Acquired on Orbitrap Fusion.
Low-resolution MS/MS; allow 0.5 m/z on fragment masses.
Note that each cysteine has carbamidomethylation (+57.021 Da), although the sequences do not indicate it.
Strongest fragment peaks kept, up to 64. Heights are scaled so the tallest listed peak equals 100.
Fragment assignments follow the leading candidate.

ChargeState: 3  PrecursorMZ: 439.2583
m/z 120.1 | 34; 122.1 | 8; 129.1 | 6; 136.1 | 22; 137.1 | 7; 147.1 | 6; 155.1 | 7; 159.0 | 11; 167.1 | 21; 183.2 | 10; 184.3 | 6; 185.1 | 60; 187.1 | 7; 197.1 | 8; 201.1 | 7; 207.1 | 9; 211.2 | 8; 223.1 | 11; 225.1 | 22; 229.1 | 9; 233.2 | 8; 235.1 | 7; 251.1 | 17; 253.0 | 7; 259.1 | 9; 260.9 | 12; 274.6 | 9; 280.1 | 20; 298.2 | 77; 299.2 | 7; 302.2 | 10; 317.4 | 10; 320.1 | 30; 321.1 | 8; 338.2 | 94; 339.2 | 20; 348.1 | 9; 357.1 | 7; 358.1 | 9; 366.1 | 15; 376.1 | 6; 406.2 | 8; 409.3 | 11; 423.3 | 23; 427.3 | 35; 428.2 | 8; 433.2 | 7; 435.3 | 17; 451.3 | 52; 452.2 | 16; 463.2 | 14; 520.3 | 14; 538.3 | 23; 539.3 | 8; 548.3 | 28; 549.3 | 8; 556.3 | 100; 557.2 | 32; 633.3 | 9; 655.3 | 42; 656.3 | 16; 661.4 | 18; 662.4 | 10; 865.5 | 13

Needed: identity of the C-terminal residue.
Arginine, R.

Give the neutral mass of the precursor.
1314.753 Da. Working: subtract the proton mass 1.00728 from the m/z, then multiply by 3.

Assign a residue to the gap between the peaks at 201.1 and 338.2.
Spacing 137.1 -> histidine (H), residue mass 137.1.

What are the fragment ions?
  185.1 y1
  298.2 y2
  427.3 y3
  556.3 y4
  655.3 y5
  865.5 y7
  201.1 b2
  338.2 b3
  451.3 b4
  548.3 b5
  274.6 b5^2
  661.4 b6
  167.1 y1-18
  280.1 y2-18
  409.3 y3-18
  538.3 y4-18
  183.2 b2-18
  423.3 a4
  428.2 y3 isotope
  452.2 b4 isotope
  549.3 b5 isotope
  557.2 y4 isotope
  656.3 y5 isotope
  662.4 b6 isotope

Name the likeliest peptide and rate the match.
1. ISHLPLVEELR(+10.01) (0.99)

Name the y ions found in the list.
y1, y2, y3, y4, y5 and y7.

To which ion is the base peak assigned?
Peak m/z 556.3 -> y4: the last 4 residues (EELR), charge 1+.

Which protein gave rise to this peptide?
DNA replication licensing factor MCM2 (MCM2, P49736), residues 285 to 295.